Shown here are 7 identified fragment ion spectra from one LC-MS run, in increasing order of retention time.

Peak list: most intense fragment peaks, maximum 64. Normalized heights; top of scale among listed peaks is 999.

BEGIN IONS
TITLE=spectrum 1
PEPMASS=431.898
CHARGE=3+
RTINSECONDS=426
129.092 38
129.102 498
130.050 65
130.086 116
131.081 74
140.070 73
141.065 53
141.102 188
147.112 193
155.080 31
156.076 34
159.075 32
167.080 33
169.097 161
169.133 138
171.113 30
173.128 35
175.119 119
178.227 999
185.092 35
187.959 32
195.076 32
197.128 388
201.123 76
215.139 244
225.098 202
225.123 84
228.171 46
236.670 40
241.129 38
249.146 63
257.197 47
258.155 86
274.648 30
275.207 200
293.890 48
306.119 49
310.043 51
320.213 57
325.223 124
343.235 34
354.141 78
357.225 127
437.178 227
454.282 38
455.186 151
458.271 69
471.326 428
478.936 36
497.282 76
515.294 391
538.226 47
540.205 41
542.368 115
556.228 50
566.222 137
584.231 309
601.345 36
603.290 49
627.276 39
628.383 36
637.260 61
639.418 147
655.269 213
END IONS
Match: HSETEAPAPVKK
Match probability: 0.99
Modifications: none
Explained intensity: 43%
Peak annotations: 129.102 -> y1-H2O; 130.086 -> y1-NH3; 147.112 -> y1; 225.098 -> b2; 257.197 -> y2-H2O; 275.207 -> y2; 320.213 -> y6^2+; 325.223 -> int PVK; 354.141 -> b3; 437.178 -> b4-H2O; 455.186 -> b4; 471.326 -> y4; 542.368 -> y5; 566.222 -> b5-H2O; 584.231 -> b5; 627.276 -> a6; 637.260 -> b6-H2O; 639.418 -> y6; 655.269 -> b6

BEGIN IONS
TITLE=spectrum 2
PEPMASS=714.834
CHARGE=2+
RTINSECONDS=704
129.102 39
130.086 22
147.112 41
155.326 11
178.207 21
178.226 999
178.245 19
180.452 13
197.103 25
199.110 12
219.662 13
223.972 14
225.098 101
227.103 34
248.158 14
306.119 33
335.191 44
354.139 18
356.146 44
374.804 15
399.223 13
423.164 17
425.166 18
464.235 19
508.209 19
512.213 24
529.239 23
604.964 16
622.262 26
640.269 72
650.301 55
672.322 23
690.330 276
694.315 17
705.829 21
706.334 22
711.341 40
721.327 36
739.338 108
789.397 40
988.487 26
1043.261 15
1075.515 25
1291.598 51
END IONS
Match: HSESAQVPEESTK
Match probability: 0.99
Modifications: none
Explained intensity: 48%
Peak annotations: 129.102 -> y1-H2O; 130.086 -> y1-NH3; 147.112 -> y1; 197.103 -> a2; 225.098 -> b2; 227.103 -> int PE; 248.158 -> y2; 335.191 -> y3; 354.139 -> b3; 356.146 -> int PEE; 423.164 -> b4-H2O; 464.235 -> y4; 512.213 -> b5; 622.262 -> b6-H2O; 640.269 -> b6; 672.322 -> y6-H2O; 690.330 -> y6; 705.829 -> precursor-H2O^2+; 706.334 -> precursor-H2O^2+ iso1; 711.341 -> a7; 721.327 -> b7-H2O; 739.338 -> b7; 789.397 -> y7; 988.487 -> y9; 1075.515 -> y10; 1291.598 -> y12

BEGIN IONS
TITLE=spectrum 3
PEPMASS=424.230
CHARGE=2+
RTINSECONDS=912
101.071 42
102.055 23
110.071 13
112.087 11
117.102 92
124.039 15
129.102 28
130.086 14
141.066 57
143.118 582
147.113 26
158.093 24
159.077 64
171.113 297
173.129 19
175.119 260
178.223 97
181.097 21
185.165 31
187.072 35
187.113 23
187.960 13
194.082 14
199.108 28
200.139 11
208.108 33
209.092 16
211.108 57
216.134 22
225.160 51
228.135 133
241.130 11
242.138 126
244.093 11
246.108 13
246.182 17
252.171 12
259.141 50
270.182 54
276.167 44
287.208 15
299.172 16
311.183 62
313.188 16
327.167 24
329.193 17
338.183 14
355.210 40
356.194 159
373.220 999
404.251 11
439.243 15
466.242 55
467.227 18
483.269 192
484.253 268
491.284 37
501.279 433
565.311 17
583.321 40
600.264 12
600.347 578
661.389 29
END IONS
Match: GEGLSGTVK
Match probability: 0.90
Modifications: none
Explained intensity: 5%
Peak annotations: 102.055 -> immonium E; 129.102 -> y1-H2O; 130.086 -> y1-NH3; 147.113 -> y1; 159.077 -> a2; 187.072 -> b2; 244.093 -> b3; 246.182 -> y2; 404.251 -> y4; 491.284 -> y5; 661.389 -> y7

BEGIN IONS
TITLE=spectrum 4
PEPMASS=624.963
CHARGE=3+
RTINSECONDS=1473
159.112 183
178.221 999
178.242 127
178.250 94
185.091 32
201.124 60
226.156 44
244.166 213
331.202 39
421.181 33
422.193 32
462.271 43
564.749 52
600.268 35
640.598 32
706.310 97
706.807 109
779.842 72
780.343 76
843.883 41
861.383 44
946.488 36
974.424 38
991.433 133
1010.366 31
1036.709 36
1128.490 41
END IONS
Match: SVKFPDAHGNSTDDASPK
Match probability: 0.90
Modifications: none
Explained intensity: 42%
Peak annotations: 159.112 -> a2; 226.156 -> y2-H2O; 244.166 -> y2; 421.181 -> int PDAH; 462.271 -> b4; 564.749 -> y11^2+; 600.268 -> y12^2+; 706.310 -> y14^2+; 706.807 -> y14^2+ iso1; 779.842 -> y15^2+; 780.343 -> y15^2+ iso1; 843.883 -> y16^2+; 991.433 -> y10; 1128.490 -> y11

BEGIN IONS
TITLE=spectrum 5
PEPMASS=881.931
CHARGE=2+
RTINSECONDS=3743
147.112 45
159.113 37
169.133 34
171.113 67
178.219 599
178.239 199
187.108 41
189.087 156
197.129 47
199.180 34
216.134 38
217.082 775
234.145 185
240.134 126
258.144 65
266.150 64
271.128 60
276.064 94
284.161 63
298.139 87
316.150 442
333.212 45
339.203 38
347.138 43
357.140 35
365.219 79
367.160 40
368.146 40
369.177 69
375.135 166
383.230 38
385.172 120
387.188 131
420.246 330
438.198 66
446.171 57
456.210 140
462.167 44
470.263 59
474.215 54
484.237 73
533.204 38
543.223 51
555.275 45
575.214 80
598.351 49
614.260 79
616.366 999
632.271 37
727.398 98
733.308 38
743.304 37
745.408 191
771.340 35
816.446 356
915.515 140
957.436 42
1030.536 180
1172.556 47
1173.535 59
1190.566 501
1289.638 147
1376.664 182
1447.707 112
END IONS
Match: SEVASVC[Carbamidomethyl]DVAEPVSVSK
Match probability: 0.99
Modifications: carbamidomethylation on C7
Explained intensity: 79%
Peak annotations: 147.112 -> y1; 159.113 -> int SV-CO; 169.133 -> int PV-CO; 171.113 -> int VA; 187.108 -> int SV; 189.087 -> a2; 197.129 -> int PV; 216.134 -> y2-H2O; 217.082 -> b2; 234.145 -> y2; 240.134 -> int VAS-H2O; 258.144 -> int VAS; 266.150 -> int PVS-H2O; 276.064 -> int C[Carbamidomethyl]D; 284.161 -> int PVS; 298.139 -> b3-H2O; 316.150 -> b3; 333.212 -> y3; 347.138 -> int SVC[Carbamidomethyl]; 369.177 -> b4-H2O; 375.135 -> int VC[Carbamidomethyl]D; 383.230 -> int PVSV; 387.188 -> b4; 420.246 -> y4; 446.171 -> int C[Carbamidomethyl]DVA; 456.210 -> b5-H2O; 462.167 -> int SVC[Carbamidomethyl]D; 470.263 -> int PVSVS; 474.215 -> b5; 555.275 -> b6-H2O; 598.351 -> y6-H2O; 616.366 -> y6; 727.398 -> y7-H2O; 733.308 -> b7; 745.408 -> y7; 816.446 -> y8; 915.515 -> y9; 1030.536 -> y10; 1172.556 -> y11-H2O; 1173.535 -> y11-NH3; 1190.566 -> y11; 1289.638 -> y12; 1376.664 -> y13; 1447.707 -> y14

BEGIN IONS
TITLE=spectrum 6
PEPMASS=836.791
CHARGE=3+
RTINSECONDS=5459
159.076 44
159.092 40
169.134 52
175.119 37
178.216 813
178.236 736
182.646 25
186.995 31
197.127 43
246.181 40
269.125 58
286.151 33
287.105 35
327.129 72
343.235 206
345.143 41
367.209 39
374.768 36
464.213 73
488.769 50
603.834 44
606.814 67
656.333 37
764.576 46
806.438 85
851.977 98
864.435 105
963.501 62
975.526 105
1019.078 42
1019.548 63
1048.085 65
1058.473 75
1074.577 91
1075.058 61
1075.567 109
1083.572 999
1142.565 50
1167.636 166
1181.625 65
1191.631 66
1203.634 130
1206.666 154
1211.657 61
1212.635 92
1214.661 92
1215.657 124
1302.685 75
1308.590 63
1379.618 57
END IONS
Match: ERPVGPPLEVEVPFRPPPGDPVK
Match probability: 0.90
Modifications: none
Explained intensity: 41%
Peak annotations: 246.181 -> y2; 269.125 -> b2-NH3; 286.151 -> b2; 343.235 -> y3; 367.209 -> b7^2+; 464.213 -> int PPPGD; 603.834 -> y11^2+; 806.438 -> y8; 851.977 -> b15^2+; 975.526 -> b9; 1075.058 -> b20-NH3^2+; 1075.567 -> b20-NH3^2+ iso1; 1083.572 -> b20^2+; 1181.625 -> b22^2+; 1203.634 -> b11; 1206.666 -> y11; 1302.685 -> b12

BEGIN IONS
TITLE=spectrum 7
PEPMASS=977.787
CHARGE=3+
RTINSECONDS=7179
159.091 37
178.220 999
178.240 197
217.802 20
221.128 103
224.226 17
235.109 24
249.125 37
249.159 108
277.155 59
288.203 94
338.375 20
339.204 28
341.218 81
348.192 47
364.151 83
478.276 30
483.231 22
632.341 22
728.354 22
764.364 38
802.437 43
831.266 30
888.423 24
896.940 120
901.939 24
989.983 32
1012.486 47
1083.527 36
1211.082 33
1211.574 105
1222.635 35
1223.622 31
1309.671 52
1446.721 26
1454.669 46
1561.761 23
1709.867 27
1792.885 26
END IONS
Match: TFDFPDANSVEFDHSGSYLGIAASDIR
Match probability: 0.90
Modifications: none
Explained intensity: 21%
Peak annotations: 221.128 -> a2; 249.125 -> b2; 288.203 -> y2; 364.151 -> b3; 632.341 -> y6; 802.437 -> y8; 1012.486 -> y19^2+; 1211.082 -> y23^2+; 1222.635 -> y12; 1309.671 -> y13; 1446.721 -> y14; 1561.761 -> y15

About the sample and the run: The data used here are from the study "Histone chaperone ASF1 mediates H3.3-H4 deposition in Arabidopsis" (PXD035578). organism=Arabidopsis thaliana. Co-immunoprecipitation of epitope-tagged ASF1 from young inflorescences; urea digestion with Lys-C and trypsin; C18 desalting; 140 min nano-LC gradient on an in-house ReproSil C18 column; Orbitrap Fusion/Lumos MS/MS. Experimental condition: strain: Col-0; method: IP-MS, 140 min gradient, Orbitrap. The protein sample was treated with trypsin for digestion. Frag. method: HCD.